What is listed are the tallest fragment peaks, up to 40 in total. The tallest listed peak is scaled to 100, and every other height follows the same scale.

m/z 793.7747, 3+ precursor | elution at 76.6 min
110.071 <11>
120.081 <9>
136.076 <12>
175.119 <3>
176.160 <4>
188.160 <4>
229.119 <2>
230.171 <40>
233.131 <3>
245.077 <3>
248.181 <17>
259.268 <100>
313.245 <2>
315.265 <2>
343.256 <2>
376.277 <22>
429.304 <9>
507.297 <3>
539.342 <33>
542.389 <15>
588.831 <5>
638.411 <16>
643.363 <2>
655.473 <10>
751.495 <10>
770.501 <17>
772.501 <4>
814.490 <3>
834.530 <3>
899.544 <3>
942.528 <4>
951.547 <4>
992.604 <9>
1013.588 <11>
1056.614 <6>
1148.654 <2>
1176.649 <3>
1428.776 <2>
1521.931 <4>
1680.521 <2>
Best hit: K[TMT6plex]ALLDENYFGTM[Oxidation]LVYK[TMT6plex], 95%
Mods: a TMT 6/10/11-plex tag on K1, oxidation on M12 and a TMT 6/10/11-plex tag on K16
Formula: C105[13C]8H177N21[15N]2O30S
Explained intensity: 57%
Bond coverage: 11 of 15
From protein: Phosphate acetyltransferase (pta, P39646)
Protein positions: 100-115
Observed mass: 2378.302 Da
Residues the ladder does not order: K1-A2, F9-M12
Fragment assignments:
120.081	immonium F
136.076	immonium Y
229.119	int. LD
230.171	whole tag
245.077	int. DE
376.277	y1
429.304	b2
507.297	b7(2+)
539.342	y2
542.389	b3
588.831	b8(2+)
638.411	y3
655.473	b4
751.495	y4
770.501	b5
834.530	y5-CH4SO
899.544	b6
992.604	y7-CH4SO
1013.588	b7
1148.654	a8
1176.649	b8

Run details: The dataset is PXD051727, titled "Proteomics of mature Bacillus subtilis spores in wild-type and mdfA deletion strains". Biological source: Bacillus subtilis PY79. The sample: strain: PY79; material: mature spores; extract: high pH reversed-phase peptide fraction; fraction: 5. The protease here was trypsin. Instrument = Orbitrap Fusion.